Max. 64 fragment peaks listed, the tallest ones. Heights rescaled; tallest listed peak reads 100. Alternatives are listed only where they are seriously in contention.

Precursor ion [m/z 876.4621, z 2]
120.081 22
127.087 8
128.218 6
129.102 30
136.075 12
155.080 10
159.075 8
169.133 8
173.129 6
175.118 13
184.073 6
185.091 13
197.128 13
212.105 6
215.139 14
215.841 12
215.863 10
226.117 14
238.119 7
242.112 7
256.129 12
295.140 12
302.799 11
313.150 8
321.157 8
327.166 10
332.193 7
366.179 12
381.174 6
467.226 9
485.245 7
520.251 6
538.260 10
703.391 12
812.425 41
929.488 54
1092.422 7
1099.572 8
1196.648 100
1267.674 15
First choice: TAGPSAAPGIPEIGMGVAR [90%]
Modifications: none | Chemical formula: C75H126N22O24S | Calculated mass: 1750.9036 Da | Mass error: +3.4 ppm | Explained intensity: 56% | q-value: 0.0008 | Source protein: Fimbrin (AFUA_2G07420, Q4X275) | Specificity: one end was not made by the enzyme
Identified fragments:
y1	175.118
y7	703.391
y9	929.488
y11	1099.572
y12	1196.648
y13	1267.674
b4	327.166
b6	485.245
b2-H2O	155.080
b3-H2O	212.105
b6-H2O	467.226
b7-H2O	538.260
internal SA	159.075
internal PS	185.091
internal AGP	226.117
internal PSA-H2O	238.119
internal GPS	242.112
internal PSA	256.129
internal AGPS	313.150

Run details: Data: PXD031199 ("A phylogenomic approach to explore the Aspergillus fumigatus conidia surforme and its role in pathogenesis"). Trypsin shaving of the conidial surface of four Aspergillus species (A. fumigatus, A. fischeri, A. oerlinghausenensis, A. lentulus) in resting and swollen (4 h germinated) conidia. The aim is to find surface proteins unique to A. fumigatus. Three biological replicates per species. Sample details: material: conidial surface peptides (trypsin shaving); medium: potato dextrose agar. Proteins were subjected to digestion with trypsin. The spectra were recorded on Q Exactive HF.